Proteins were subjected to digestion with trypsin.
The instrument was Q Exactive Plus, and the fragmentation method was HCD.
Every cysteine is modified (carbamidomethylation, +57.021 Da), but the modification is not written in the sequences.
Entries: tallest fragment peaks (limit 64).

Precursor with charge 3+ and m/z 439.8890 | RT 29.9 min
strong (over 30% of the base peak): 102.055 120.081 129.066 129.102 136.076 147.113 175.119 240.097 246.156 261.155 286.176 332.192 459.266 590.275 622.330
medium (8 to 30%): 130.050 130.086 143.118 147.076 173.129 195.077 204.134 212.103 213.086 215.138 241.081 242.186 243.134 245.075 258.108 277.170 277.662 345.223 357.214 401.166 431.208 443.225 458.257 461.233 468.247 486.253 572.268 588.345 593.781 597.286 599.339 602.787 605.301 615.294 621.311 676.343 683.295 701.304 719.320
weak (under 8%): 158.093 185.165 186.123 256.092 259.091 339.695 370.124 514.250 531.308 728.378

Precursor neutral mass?
1316.645 Da. Working: subtract the proton mass 1.00728 from the m/z, then multiply by 3.

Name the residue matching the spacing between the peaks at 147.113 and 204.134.
The separation is 57.021, consistent with glycine (G) at residue mass 57.021.

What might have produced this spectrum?
IKDEIEEEAGGK - 0.99

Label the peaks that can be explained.
102.055: immonium E
129.102: y1-18
130.086: y1-17
147.113: y1
186.123: y2-18
204.134: y2
240.097: internal EAG-18
242.186: b2
258.108: internal EAG
261.155: y3
332.192: y4
357.214: b3
443.225: y5-18
458.257: a4
461.233: y5
468.247: b4-18
486.253: b4
572.268: y6-18
590.275: y6
593.781: y11-18(2+)
599.339: b5
602.787: y11(2+)
701.304: y7-18
719.320: y7
728.378: b6

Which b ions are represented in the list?
b2, b3, b4, b5 and b6.

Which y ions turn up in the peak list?
y1, y2, y3, y4, y5, y6, y7 and y11.

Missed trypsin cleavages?
Missed sites: 1, after K2.

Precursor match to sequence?
A theoretical m/z of 439.8893 puts the error at -0.6 ppm.